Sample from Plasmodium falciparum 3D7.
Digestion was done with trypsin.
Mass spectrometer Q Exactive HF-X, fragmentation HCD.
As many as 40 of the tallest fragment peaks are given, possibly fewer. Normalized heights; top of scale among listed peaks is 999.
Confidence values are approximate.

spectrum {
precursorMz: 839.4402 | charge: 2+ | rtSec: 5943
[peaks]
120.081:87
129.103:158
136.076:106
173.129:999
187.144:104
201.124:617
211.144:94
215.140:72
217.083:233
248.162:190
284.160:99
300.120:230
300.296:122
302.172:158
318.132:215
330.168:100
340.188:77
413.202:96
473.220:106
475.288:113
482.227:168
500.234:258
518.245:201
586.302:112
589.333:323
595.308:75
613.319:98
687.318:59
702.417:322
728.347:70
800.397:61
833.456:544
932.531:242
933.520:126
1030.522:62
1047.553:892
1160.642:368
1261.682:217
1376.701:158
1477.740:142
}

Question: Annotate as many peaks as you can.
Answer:
- y1-H2O, 129.10
- a2, 173.13
- int(LT-CO), 187.14
- b2, 201.12
- int(LT), 215.14
- int(TD), 217.08
- y2, 248.16
- b3-H2O, 284.16
- int(TDT-H2O), 300.12
- b3, 302.17
- int(TDT), 318.13
- int(LTD), 330.17
- int(MINN), 473.22
- y4, 475.29
- b5-H2O, 500.23
- b5, 518.25
- y5, 589.33
- b6-H2O, 613.32
- y6, 702.42
- b7-H2O, 728.35
- y7, 833.46
- y8, 932.53
- y9-NH3, 1030.52
- y9, 1047.55
- y10, 1160.64
- y11, 1261.68
- y12, 1376.70
- y13, 1477.74

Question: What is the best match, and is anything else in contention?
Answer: SLTDTIDVMINNITK
Est. probability: 99%

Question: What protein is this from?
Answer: V-type proton ATPase subunit C (PF3D7_0106100, Q8I280), residues 121 to 135.

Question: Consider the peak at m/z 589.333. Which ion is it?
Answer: It is y5 at m/z 589.333: the last 5 residues (NNITK), charge 1+.

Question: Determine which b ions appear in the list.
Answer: b2, b3 and b5.

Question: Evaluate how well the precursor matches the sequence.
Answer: The expected m/z is 839.4400, making the error +0.2 ppm.